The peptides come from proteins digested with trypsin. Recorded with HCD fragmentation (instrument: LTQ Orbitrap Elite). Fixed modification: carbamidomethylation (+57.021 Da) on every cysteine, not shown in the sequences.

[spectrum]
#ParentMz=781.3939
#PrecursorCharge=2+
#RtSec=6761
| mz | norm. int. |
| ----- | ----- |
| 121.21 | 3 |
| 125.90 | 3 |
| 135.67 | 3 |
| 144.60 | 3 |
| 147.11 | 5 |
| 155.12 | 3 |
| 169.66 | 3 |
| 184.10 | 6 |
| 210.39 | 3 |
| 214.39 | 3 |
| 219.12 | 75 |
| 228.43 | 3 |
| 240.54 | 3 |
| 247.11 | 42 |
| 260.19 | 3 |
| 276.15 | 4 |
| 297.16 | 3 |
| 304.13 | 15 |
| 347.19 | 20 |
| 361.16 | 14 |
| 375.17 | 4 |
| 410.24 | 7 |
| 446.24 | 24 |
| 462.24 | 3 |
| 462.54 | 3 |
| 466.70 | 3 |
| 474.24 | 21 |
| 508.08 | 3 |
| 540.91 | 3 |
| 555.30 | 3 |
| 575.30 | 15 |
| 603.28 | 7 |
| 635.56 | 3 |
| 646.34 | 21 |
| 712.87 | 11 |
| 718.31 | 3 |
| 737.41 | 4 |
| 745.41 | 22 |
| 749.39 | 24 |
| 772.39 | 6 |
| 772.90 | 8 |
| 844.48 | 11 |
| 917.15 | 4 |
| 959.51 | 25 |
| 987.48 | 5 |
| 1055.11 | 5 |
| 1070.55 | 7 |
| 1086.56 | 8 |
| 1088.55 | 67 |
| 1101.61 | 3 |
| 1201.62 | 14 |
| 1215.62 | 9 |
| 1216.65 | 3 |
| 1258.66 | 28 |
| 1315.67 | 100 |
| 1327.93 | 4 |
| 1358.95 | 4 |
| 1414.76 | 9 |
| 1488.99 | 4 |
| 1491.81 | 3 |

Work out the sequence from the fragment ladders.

A neutral mass of 1560.773 Da follows from the precursor at m/z 781.3939 with charge 2+.

Starting from water plus a proton (19.018), the y series reads from the C-terminus:
y1 147.11: +128.09 = K
y2 276.15: +129.04 = E
y3 347.19: +71.04 = A
y 575.30: +228.11 = possibly D + L/I, or E + V, or M + P
y 646.34: +71.04 = A
y 745.41: +99.07 = V
y 844.48: +99.07 = V
y 959.51: +115.03 = D
y 1088.55: +129.04 = E
y 1201.62: +113.07 = L/I
y 1258.66: +57.04 = G
y 1315.67: +57.01 = G
y 1414.76: +99.09 = V
Going from the last y ion to the whole peptide (MH+): 147.02 = M(+15.99)

For the b series, read from the N-terminus and start from a proton (1.007):
b2 247.11: +246.10 = possibly M(+15.99) + V
b3 304.13: +57.02 = G
b4 361.16: +57.03 = G
b5 474.24: +113.08 = L/I
b6 603.28: +129.04 = E
b7 718.31: +115.03 = D
b 987.48: +269.17 = possibly L/I + R

Putting the steps together: M[Oxidation]VGGLEDVVA(228.11 Da)AEK. This is not a full sequence. I and L are not distinguished.

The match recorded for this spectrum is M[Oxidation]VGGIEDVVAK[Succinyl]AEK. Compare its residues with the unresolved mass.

K[Succinyl] accounts for the 228.11 gap (calc. 228.111).
Total: 1560.771 Da calculated, 1560.773 Da from the precursor.

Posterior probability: 90%
Fragment matches: 147.11 = y1, 219.12 = a2, 247.11 = b2, 276.15 = y2, 297.16 = b4-CH4SO, 304.13 = b3, 347.19 = y3, 361.16 = b4, 410.24 = b5-CH4SO, 446.24 = a5, 474.24 = b5, 575.30 = y4, 603.28 = b6, 646.34 = y5, 718.31 = b7, 745.41 = y6, 749.39 = precursor-CH4SO++, 772.39 = precursor-H2O++, 772.90 = precursor-H2O++ 13C, 844.48 = y7, 959.51 = y8, 987.48 = b10, 1070.55 = y9-H2O, 1088.55 = y9, 1201.62 = y10, 1258.66 = y11, 1315.67 = y12, 1414.76 = y13